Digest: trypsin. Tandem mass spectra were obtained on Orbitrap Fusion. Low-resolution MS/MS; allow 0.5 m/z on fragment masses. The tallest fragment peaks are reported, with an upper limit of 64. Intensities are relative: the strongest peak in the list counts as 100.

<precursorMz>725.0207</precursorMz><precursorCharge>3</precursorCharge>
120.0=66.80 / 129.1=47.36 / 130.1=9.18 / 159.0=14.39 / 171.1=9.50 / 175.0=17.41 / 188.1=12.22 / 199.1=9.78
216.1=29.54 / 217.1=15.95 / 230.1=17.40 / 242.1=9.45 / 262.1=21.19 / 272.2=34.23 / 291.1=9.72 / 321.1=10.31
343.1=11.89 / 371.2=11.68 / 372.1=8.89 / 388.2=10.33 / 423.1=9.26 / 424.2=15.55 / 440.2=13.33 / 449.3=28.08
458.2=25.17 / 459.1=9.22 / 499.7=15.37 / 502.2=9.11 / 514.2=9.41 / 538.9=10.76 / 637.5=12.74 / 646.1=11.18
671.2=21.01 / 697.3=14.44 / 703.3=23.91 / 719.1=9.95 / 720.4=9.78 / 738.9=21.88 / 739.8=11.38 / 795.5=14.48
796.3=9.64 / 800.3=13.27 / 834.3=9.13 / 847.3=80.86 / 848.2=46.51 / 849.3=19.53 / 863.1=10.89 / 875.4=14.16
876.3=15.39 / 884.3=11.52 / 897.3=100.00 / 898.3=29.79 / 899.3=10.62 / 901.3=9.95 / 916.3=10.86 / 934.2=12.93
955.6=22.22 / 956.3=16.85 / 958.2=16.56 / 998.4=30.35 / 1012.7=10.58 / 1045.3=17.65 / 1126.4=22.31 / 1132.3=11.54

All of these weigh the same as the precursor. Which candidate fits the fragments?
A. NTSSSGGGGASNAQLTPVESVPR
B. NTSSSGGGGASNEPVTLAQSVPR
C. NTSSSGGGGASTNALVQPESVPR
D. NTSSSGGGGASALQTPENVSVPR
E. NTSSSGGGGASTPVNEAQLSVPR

Candidate D. The counts of b and y ions that match are 10 for A, 8 for B, 9 for C, 16 for D and 9 for E.

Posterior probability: 99%
Marked peaks: 897.3 [y8], 272.2 [y2], 998.4 [y9], 898.3 [y8 iso1], 216.1 [b2], 458.2 [y4], 1126.4 [y10], 671.2 [y6], 175.0 [y1], 800.3 [y7], 934.2 [b12], 188.1 [a2], 371.2 [y3], 863.1 [b11], 916.3 [b12-H2O], 719.1 [prec-H2O³⁺]